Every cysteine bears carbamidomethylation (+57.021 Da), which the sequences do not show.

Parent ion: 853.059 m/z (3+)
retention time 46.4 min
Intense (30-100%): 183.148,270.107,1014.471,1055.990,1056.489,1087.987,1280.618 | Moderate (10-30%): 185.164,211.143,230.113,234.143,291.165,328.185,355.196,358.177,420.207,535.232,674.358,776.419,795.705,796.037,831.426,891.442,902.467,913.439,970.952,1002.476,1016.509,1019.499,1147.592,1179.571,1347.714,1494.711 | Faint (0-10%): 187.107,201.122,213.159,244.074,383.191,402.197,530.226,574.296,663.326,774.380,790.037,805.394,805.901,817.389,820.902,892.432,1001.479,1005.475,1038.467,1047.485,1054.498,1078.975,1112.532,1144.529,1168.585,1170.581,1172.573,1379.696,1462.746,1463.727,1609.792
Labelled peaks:
234.14 → y2
291.17 → y3
420.21 → y4
535.23 → y5
663.33 → y6
776.42 → y7
891.44 → y8
1019.50 → y9
1147.59 → y10
574.30 → y10(2+)
1347.71 → y12
674.36 → y12(2+)
1462.75 → y13
1609.79 → y14
805.39 → y14(2+)
913.44 → y16(2+)
970.95 → y17(2+)
1014.47 → y18(2+)
1087.99 → y19(2+)
1144.53 → y20(2+)
795.71 → y21(3+)
270.11 → b3
383.19 → b4
530.23 → b5
402.20 → y4-H2O
1001.48 → y9-H2O
1002.48 → y9-NH3
1005.48 → y18-H2O(2+)
1055.99 → y19-CH4SO(2+)
1078.98 → y19-H2O(2+)
1112.53 → y20-CH4SO(2+)
355.20 → a4
183.15 → int(PI-CO)
201.12 → int(SL)
211.14 → int(PI)
358.18 → int(PIM[Oxidation])
796.04 → y21(3+) isotope
805.90 → y14(2+) isotope
1056.49 → y19-CH4SO(2+) isotope
Proposed peptide: GDPIM[Oxidation]SDSEFDSLKQDLKDEGSK (0.99)
Modifications: oxidation on M5
Theoretical neutral mass: 2556.1537 Da
Bond coverage: 18 of 22
Precursor neutral mass: 2556.155 Da
Order not shown by the fragments: G1-D2, S8-E9, S12-L13, S22-K23
Apparently also in the isolation window: VLDVTYNASNNELVR (2+, m/z 853.94): b2 213.16, b3 328.19, y7 831.43, y8 902.47, y9 1016.51, y10 1179.57, y11 1280.62, y13 1494.71

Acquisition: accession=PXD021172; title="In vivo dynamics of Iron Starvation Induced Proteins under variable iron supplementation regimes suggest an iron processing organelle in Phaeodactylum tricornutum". The analysed material came from Phaeodactylum tricornutum. Recorded for this sample: material: cells. Proteolysis: trypsin. Recorded on Q Exactive Plus.